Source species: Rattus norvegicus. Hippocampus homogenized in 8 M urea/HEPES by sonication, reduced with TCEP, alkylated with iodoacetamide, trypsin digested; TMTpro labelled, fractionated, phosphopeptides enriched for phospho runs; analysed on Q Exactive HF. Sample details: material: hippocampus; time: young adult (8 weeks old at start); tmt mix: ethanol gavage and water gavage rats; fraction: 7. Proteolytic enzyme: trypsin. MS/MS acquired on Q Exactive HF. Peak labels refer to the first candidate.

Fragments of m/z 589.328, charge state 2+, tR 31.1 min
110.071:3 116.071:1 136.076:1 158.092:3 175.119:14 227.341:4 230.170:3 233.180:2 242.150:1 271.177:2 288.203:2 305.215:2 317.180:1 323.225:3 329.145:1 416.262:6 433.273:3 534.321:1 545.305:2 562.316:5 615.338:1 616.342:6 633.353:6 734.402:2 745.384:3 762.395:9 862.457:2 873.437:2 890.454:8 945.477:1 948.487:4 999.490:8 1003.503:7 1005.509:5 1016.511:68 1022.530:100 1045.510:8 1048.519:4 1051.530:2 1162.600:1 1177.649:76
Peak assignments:
  175.119 y1
  288.203 y2
  416.262 y3
  545.305 y4
  616.342 y5
  745.384 y6
  433.273 b1
  562.316 b2
  633.353 b3
  762.395 b4
  890.454 b5
  158.092 y1-NH3
  271.177 y2-NH3
  615.338 b3-H2O
  534.321 a2
  734.402 a4
  862.457 a5
  1177.649 p
  305.215 whole tag
First choice: (+304.21)-QEAEQLR
Certainty: very strong
Modified residues: a TMTpro tag on the N-terminus | Calculated mass: 1176.6423 Da | Explained intensity: 40% | Bonds covered: 6 of 6 | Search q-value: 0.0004 | Observed mass: 1176.641 Da | Order taken from the database: none